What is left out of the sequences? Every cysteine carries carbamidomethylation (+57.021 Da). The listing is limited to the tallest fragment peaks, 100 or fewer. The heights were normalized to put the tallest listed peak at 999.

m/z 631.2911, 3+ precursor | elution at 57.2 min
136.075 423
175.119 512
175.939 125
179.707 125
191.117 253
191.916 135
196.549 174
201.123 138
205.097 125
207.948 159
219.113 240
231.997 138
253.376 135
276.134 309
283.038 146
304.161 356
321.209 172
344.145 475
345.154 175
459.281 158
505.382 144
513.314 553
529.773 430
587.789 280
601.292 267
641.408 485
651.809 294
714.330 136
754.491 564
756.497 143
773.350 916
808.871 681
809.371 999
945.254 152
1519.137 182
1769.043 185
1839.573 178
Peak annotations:
ion	m/z
y1	175.119
b3	276.134
y2	304.161
y9^2	529.773
y5	601.292
y11^2	651.809
y13^2	773.350
y14^2	808.871
y14^2 isotope	809.371
Sequence: GAFANEEDVARMPAEER, 0.90
Molecular formula: C78H122N24O29S | Bond coverage: 7 of 16 | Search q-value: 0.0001 | From protein: Microsomal glutathione S-transferase 1 (MGST1, A0A671VD98) | Species: Sparus aurata
Probably mixed in: DDLYLKPIQR (2+), giving b3 344.145, y4 513.314, y5 641.408, y6 754.491

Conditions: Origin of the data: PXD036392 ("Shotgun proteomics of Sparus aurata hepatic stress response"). The specimen is from Sparus aurata. The sample: material: liver; trial: overcrowding; time: 54 days. Protein cleavage by trypsin. Acquisition instrument: Q Exactive.